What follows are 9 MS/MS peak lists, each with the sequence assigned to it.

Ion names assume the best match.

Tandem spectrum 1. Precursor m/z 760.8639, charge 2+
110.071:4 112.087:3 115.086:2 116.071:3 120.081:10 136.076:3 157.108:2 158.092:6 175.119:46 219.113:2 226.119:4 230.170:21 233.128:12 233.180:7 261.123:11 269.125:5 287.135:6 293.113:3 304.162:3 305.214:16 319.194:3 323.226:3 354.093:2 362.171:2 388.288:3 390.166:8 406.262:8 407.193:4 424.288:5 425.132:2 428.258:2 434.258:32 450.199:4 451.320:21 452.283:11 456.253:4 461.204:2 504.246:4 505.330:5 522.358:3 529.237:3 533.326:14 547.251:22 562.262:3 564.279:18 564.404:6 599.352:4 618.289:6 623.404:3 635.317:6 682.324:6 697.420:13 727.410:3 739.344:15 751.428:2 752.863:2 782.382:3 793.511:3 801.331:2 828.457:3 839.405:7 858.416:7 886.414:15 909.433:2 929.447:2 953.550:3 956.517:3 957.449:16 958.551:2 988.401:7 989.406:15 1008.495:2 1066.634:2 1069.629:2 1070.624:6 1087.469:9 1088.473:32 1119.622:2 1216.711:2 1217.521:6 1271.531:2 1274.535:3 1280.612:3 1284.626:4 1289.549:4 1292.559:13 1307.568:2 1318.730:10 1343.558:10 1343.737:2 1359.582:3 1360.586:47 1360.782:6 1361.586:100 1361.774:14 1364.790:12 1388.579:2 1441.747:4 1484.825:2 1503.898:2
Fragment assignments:
175.12,y1 +R
304.16,y2 +E
564.28,y4 +PY
635.32,y5 +A
782.38,y6 +F
839.41,y7 +G
988.40,y8 +C[+45.9877]
1087.47,y9 +V
434.26,b1 +[+304.2071]-E
533.33,b2 +V
682.32,b3 +C[+45.9877]
739.34,b4 +G
886.41,b5 +F
957.45,b6 +A
157.11,y1-H2O
158.09,y1-NH3
287.14,y2-NH3
450.20,y3-NH3
547.25,y4-NH3
618.29,y5-NH3
406.26,a1
505.33,a2
858.42,a5
354.09,internal C[+45.9877]GF
390.17,internal PYE
425.13,internal C[+45.9877]GFA
461.20,internal APYE
112.09,immonium R-NH3
120.08,immonium F
136.08,immonium Y
305.21,cleaved tag
First choice: [+304.2071]-EVC[+45.9877]GFAPYER
Probability: 0.90
Protein match: Large ribosomal subunit protein eL36 (Rpl36, P47964)

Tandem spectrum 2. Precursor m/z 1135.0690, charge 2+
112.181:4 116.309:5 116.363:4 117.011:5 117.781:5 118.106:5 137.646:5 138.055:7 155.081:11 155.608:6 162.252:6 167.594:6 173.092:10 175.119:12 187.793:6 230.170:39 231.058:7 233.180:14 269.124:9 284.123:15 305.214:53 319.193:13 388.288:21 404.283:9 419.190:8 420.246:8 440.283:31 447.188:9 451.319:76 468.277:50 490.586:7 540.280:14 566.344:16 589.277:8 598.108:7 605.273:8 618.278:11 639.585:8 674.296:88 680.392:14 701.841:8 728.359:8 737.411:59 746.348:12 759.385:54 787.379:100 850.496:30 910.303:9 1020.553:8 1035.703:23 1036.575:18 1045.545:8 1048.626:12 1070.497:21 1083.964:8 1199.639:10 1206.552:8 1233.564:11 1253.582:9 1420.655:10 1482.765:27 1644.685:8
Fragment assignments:
451.32,y1 +K[+304.2071]
566.34,y2 +D
680.39,y3 +N
737.41,y4 +G
850.50,y5 +L
1036.58,y6 +W
1199.64,y7 +Y
1482.77,y10 +PGE
468.28,b1 +[+304.2071]-Y
674.30,b3 +C[+45.9877]G
787.38,b4 +L
1070.50,b7 +PGE
1233.56,b8 +Y
440.28,a1
589.28,a2
759.39,a4
155.08,internal PG
284.12,internal PGE
447.19,internal PGEY
746.35,internal PGEYWL
305.21,cleaved tag
First choice: [+304.2071]-YC[+45.9877]GLPGEYWLGNDK[+304.2071]
Probability: 0.90
Protein match: Fibrinogen beta chain (Fgb, Q8K0E8)

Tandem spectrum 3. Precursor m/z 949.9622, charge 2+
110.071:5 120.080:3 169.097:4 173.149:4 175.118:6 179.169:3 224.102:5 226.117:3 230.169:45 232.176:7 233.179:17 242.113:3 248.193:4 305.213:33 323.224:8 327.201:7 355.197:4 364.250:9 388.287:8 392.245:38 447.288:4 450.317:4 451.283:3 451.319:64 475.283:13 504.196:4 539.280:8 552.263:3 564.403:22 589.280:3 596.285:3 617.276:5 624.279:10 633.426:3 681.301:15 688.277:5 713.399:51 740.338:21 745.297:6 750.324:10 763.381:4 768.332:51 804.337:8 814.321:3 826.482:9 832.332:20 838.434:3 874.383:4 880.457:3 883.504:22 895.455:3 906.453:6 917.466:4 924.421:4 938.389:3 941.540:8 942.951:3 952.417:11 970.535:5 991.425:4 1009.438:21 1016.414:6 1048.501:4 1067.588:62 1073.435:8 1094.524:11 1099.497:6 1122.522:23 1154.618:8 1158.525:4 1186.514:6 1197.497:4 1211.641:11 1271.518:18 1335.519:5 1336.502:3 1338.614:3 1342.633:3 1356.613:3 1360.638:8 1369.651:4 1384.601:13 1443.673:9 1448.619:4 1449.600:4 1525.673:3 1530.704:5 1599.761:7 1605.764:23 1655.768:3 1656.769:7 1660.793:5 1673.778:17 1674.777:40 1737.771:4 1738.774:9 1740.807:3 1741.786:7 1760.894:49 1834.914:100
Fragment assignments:
451.32,y1 +K[+304.2071]
564.40,y2 +L
713.40,y3 +C[+45.9877]
826.48,y4 +I
883.50,y5 +G
970.54,y6 +S
1067.59,y7 +P
1154.62,y8 +S
1211.64,y9 +G
1360.64,y10 +C[+45.9877]
392.25,b1 +[+304.2071]-S
539.28,b2 +M[+15.9949]
688.28,b3 +C[+45.9877]
745.30,b4 +G
832.33,b5 +S
1016.41,b7 +PS
1073.44,b8 +G
1186.51,b9 +I
1335.52,b10 +C[+45.9877]
1342.63,y10-H2O
1443.67,y11-CH4SO
475.28,b2-CH4SO
624.28,b3-CH4SO
681.30,b4-CH4SO
768.33,b5-CH4SO
814.32,b5-H2O
952.42,b7-CH4SO
1009.44,b8-CH4SO
1122.52,b9-CH4SO
1271.52,b10-CH4SO
1384.60,b11-CH4SO
364.25,a1
804.34,a5
1158.53,a9
224.10,internal GSP-H2O
242.11,internal GSP
355.20,internal PSGI
504.20,internal PSGIC[+45.9877]
617.28,internal PSGIC[+45.9877]L
305.21,cleaved tag
First choice: [+304.2071]-SM[+15.9949]C[+45.9877]GSPSGIC[+45.9877]LK[+304.2071]
Probability: 0.90

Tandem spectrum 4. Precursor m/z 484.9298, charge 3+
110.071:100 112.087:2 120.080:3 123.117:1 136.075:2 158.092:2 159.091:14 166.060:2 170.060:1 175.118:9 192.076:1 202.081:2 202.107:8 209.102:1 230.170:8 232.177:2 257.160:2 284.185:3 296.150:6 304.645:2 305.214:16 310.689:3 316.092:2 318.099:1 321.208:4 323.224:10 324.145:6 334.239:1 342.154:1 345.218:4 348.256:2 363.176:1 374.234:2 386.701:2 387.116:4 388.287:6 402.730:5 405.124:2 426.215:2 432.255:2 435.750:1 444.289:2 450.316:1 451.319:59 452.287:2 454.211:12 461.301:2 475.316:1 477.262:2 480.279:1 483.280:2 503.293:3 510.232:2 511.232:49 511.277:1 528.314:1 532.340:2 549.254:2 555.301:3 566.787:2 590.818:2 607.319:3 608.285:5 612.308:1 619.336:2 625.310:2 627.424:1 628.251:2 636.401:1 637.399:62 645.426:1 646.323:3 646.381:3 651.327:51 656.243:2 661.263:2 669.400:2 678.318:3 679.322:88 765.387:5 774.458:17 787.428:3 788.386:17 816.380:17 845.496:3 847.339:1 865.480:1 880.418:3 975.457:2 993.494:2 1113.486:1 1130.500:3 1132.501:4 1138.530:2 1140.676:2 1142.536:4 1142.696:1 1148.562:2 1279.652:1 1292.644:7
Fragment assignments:
451.32,y1 +K[+304.2071]
637.40,y2 +W
774.46,y3 +H
845.50,y4 +A
454.21,b1 +[+304.2071]-C[+45.9877]
511.23,b2 +G
608.29,b3 +P
679.32,b4 +A
816.38,b5 +H
310.69,y2-NH3^2
426.22,a1
651.33,a4
788.39,a5
209.10,internal AH
296.15,internal HW-CO
324.15,internal HW
363.18,internal GPAH
110.07,immonium H
159.09,immonium W
305.21,cleaved tag
First choice: [+304.2071]-C[+45.9877]GPAHWK[+304.2071]
Probability: 0.90

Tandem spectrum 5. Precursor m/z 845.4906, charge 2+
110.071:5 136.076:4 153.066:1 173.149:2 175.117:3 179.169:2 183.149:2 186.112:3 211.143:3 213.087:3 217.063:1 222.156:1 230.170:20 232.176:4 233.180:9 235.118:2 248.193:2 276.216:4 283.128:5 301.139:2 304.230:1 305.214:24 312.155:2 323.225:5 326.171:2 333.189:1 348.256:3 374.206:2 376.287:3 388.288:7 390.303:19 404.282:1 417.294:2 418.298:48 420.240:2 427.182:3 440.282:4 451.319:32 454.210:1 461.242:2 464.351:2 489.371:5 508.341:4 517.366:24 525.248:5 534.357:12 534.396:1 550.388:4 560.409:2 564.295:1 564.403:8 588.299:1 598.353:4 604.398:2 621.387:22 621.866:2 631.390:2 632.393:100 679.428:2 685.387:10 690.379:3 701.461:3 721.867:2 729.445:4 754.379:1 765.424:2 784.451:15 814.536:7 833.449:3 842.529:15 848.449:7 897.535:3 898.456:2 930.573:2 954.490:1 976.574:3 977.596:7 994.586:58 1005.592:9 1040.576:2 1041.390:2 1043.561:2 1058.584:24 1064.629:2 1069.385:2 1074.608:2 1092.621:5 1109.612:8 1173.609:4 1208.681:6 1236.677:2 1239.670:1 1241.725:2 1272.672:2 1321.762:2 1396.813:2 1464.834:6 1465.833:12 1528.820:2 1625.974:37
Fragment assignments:
451.32,y1 +K[+304.2071]
598.35,y2 +M[+15.9949]
685.39,y3 +S
848.45,y4 +Y
1058.58,y6 +PL
1173.61,y7 +D
1272.67,y8 +V
418.30,b1 +[+304.2071]-L
517.37,b2 +V
632.39,b3 +D
729.45,b4 +P
842.53,b5 +L
1005.59,b6 +Y
1092.62,b7 +S
1239.67,b8 +M[+15.9949]
534.36,y2-CH4SO
621.39,y3-CH4SO
784.45,y4-CH4SO
897.54,y5-CH4SO
994.59,y6-CH4SO
1040.58,y6-H2O
1109.61,y7-CH4SO
1208.68,y8-CH4SO
1074.61,b7-H2O
390.30,a1
489.37,a2
604.40,a3
814.54,a5
977.60,a6
1064.63,a7
183.15,internal PL-CO
211.14,internal PL
213.09,internal DP
312.16,internal VDP
326.17,internal DPL
374.21,internal PLY
461.24,internal PLYS
136.08,immonium Y
305.21,cleaved tag
First choice: [+304.2071]-LVDPLYSM[+15.9949]K[+304.2071]
Probability: 0.99
Chemical formula: C65[13C]14H130N12[15N]4O21S | Error: -0.1 ppm | Backbone bonds with an ion: 8 of 8 | Protein match: Glucosamine-6-phosphate deaminase 2 (Gnpda2, Q9CRC9)

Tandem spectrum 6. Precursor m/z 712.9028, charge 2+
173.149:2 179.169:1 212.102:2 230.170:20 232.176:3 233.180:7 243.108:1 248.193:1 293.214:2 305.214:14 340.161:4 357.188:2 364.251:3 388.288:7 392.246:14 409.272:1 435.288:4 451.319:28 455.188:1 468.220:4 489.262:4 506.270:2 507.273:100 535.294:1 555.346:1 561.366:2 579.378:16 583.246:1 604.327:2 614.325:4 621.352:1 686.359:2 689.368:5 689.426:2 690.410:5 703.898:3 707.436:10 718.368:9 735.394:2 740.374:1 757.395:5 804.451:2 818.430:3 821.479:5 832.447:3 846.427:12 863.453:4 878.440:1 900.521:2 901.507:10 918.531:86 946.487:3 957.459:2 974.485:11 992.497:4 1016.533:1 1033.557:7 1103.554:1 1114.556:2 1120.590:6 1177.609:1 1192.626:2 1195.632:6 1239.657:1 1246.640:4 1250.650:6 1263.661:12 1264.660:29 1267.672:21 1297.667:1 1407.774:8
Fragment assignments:
451.32,y1 +K[+304.2071]
579.38,y2 +Q
707.44,y3 +Q
821.48,y4 +N
918.53,y5 +P
1033.56,y6 +D
392.25,b1 +[+304.2071]-S
507.27,b2 +D
604.33,b3 +P
718.37,b4 +N
846.43,b5 +Q
974.49,b6 +Q
561.37,y2-H2O
689.43,y3-H2O
690.41,y3-NH3
804.45,y4-NH3
901.51,y5-NH3
1016.53,y6-NH3
489.26,b2-H2O
957.46,b6-NH3
364.25,a1
818.43,a5
946.49,a6
703.90,precursor-H2O^2
212.10,internal PN
243.11,internal NQ
340.16,internal PNQ
455.19,internal DPNQ
468.22,internal PNQQ
305.21,cleaved tag
First choice: [+304.2071]-SDPNQQK[+304.2071]
Probability: 0.99
Chemical formula: C48[13C]14H103N13[15N]4O20 | Error: -0.4 ppm | Backbone bonds with an ion: 6 of 6 | Protein match: Myocardial zonula adherens protein (Myzap, Q3UIJ9)

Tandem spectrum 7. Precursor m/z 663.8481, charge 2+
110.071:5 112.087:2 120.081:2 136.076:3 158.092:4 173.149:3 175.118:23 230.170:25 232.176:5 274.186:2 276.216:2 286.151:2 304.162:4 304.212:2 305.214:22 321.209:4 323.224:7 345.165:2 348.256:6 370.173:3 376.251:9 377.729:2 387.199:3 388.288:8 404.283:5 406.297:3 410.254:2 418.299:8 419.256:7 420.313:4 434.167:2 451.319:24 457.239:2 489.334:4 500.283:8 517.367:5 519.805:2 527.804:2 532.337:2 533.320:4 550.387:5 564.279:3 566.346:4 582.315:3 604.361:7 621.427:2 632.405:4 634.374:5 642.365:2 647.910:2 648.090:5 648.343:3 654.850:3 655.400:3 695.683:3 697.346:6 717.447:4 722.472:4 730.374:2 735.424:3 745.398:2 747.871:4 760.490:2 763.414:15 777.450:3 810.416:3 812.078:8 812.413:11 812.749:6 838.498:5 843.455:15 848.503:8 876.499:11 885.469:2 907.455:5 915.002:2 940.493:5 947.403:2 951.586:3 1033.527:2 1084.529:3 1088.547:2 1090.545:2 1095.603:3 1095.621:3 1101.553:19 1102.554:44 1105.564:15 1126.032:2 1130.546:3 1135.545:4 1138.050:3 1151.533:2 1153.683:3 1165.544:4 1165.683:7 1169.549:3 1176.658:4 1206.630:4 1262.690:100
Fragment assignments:
175.12,y1 +R
304.16,y2 +E
564.28,y4 +IM[+15.9949]
907.46,y7 +ITE
533.32,b2 +[+304.2071]-DI
634.37,b3 +T
763.41,b4 +E
876.50,b5 +I
158.09,y1-NH3
286.15,y2-H2O
387.20,y3-CH4SO
434.17,y3-NH3
500.28,y4-CH4SO
730.37,y6-CH4SO
843.46,y7-CH4SO
745.40,b4-H2O
735.42,a4
848.50,a5
654.85,precursor-H2O^2
112.09,immonium R-NH3
305.21,cleaved tag
First choice: [+304.2071]-DITEIM[+15.9949]ER
Probability: 0.90
Chemical formula: C49[13C]7H96N12[15N]2O20S | Error: -0.4 ppm | Backbone bonds with an ion: 7 of 7

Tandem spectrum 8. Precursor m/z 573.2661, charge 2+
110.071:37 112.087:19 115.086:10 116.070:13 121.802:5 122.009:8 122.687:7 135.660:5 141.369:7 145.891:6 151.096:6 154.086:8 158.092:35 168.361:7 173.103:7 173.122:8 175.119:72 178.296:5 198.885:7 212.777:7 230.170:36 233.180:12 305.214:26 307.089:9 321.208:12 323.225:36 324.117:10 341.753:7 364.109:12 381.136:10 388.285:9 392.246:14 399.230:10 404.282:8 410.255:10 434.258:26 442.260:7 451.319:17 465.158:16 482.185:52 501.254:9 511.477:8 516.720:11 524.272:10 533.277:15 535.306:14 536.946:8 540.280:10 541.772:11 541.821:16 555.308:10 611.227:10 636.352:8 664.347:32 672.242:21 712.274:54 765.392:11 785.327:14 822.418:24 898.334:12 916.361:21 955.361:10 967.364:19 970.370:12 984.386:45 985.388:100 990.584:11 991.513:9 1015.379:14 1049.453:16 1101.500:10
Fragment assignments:
175.12,y1 +R
324.12,y2 +C[+45.9877]
381.14,y3 +G
482.19,y4 +T
611.23,y5 +E
712.27,y6 +T
434.26,b1 +[+304.2071]-E
535.31,b2 +T
664.35,b3 +E
765.39,b4 +T
822.42,b5 +G
158.09,y1-NH3
307.09,y2-NH3
364.11,y3-NH3
465.16,y4-NH3
636.35,a3
112.09,immonium R-NH3
305.21,cleaved tag
First choice: [+304.2071]-ETETGC[+45.9877]R
Probability: 0.90
Protein match: Murinoglobulin-1 (Mug1, P28665)

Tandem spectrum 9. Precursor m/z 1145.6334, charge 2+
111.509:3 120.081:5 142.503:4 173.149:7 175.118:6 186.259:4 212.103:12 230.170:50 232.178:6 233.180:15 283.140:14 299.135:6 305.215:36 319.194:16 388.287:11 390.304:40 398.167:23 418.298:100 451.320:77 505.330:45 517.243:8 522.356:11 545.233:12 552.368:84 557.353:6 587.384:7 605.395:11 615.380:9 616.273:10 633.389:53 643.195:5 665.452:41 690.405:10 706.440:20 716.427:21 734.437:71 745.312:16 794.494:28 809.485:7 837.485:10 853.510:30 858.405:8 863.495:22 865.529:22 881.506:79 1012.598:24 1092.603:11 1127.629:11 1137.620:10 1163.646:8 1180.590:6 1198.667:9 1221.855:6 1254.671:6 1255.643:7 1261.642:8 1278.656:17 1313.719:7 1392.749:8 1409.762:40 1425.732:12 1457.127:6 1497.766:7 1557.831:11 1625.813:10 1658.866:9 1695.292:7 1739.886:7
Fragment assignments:
451.32,y1 +K[+304.2071]
552.37,y2 +T
665.45,y3 +I
794.49,y4 +E
865.53,y5 +A
1012.60,y6 +F
1127.63,y7 +D
1198.67,y8 +A
1409.76,y10 +PN
418.30,b1 +[+304.2071]-L
505.33,b2 +S
633.39,b3 +Q
734.44,b4 +T
881.51,b5 +F
1092.60,b7 +PN
1163.65,b8 +A
1278.66,b9 +D
1425.73,b10 +F
1625.81,b12 +AE
615.38,b3-H2O
716.43,b4-H2O
863.50,b5-H2O
1261.64,b9-NH3
390.30,a1
605.40,a3
706.44,a4
853.51,a5
212.10,internal PN
283.14,internal PNA
398.17,internal PNAD
545.23,internal PNADF
616.27,internal PNADFA
120.08,immonium F
305.22,cleaved tag
First choice: [+304.2071]-LSQTFPNADFAEITK[+304.2071]
Probability: 0.99
Chemical formula: C92[13C]14H166N20[15N]4O31 | Error: +0.9 ppm | Backbone bonds with an ion: 13 of 14 | Protein match: Albumin (Alb, P07724)

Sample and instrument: The biological source of the sample is Mus musculus. Protease for the digest: trypsin. Spectra from Orbitrap Fusion Lumos.